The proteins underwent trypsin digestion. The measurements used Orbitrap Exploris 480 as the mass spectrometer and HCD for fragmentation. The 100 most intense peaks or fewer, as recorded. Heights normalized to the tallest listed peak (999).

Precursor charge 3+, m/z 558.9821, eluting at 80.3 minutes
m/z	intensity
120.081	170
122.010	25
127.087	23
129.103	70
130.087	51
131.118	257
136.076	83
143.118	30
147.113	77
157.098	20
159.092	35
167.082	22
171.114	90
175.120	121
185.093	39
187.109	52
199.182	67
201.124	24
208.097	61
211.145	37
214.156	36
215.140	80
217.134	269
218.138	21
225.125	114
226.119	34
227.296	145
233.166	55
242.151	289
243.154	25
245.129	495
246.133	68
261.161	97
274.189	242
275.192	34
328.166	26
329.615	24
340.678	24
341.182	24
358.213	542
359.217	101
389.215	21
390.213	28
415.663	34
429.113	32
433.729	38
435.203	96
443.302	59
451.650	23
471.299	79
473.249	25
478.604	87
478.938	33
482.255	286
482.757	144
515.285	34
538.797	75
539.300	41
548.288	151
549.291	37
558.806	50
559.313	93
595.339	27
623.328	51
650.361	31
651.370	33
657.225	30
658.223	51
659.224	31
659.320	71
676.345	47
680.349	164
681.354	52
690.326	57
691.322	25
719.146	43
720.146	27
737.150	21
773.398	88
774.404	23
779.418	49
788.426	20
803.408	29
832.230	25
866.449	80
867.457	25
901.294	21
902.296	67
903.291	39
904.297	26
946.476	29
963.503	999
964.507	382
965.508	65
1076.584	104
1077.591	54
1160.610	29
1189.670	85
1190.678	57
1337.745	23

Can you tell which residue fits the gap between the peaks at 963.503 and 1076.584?
Between the peaks lies a gap of 113.081, matching leucine or isoleucine (L/I), for which the residue mass is 113.084.

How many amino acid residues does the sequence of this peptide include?
Residue count: 15.

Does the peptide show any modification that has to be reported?
None to report.

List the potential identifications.
  IQPFLLPSVGPHDVR - very high, 99%

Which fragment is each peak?
y1	175.120
y2	274.189
y3	389.215
y5	623.328
y6	680.349
y6++	340.678
y7	779.418
y7++	390.213
y8	866.449
y8++	433.729
y9	963.503
y9++	482.255
y10	1076.584
y10++	538.797
y11	1189.670
y11++	595.339
y13+++	478.604
b2	242.151
y9-NH3	946.476
y9-H2O++	473.249
b2-NH3	225.125
a2	214.156
int VG-CO	129.103
int VG	157.098
int PS-H2O	167.082
int PS	185.093
int SV	187.109
int LP	211.145
int PF-CO	217.134
int QP	226.119
int FL-CO	233.166
int PF	245.129
int FL	261.161
int PSVG	341.182
int PFL	358.213
int PFLL	471.299
immonium F	120.081
int PF-CO iso1	218.138
b2 iso1	243.154
int PF iso1	246.133
y2 iso1	275.192
int PFL iso1	359.217
y13+++ iso1	478.938
y9++ iso1	482.757
y10++ iso1	539.300
y6 iso1	681.354
y8 iso1	867.457
y9 iso1	964.507
y9 iso2	965.508
y10 iso1	1077.591
y11 iso1	1190.678